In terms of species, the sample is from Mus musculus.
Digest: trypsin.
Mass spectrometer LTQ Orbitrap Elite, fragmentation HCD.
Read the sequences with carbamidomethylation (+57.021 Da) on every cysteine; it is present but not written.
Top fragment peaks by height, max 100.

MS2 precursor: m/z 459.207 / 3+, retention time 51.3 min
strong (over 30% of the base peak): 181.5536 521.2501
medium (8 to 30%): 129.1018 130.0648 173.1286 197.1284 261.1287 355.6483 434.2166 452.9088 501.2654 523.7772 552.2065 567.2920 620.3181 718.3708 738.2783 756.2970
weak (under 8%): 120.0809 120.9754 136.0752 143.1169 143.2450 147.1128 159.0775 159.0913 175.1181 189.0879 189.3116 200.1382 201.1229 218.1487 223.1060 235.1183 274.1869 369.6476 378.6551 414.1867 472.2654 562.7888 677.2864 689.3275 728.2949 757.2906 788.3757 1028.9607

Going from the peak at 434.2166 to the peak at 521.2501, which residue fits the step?
Observed 87.0335, residue mass 87.0320, matched to serine (S).

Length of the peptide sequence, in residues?
Number of residues: 11.

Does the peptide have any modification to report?
No, nothing to report.

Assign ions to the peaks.
immonium W = 159.0913 | y1+ = 175.1181 | a2+ = 189.0879 | y4++ = 261.1287 | y2+ = 274.1869 | b6-H2O++ = 369.6476 | b6++ = 378.6551 | y3+ = 434.2166 | y4+ = 521.2501 | b5-H2O+ = 552.2065 | y5+ = 620.3181 | a6+ = 728.2949 | b6-H2O+ = 738.2783 | b6+ = 756.2970 | y6-H2O+ = 788.3757

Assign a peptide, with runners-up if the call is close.
1. ESHSEWVSCVR, probability 0.99

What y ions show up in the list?
y1, y2, y3, y4 and y5.

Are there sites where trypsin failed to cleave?
No.

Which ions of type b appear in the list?
b6.

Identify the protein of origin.
Small ribosomal subunit protein RACK1 (Rack1, P68040), residues 145 to 155.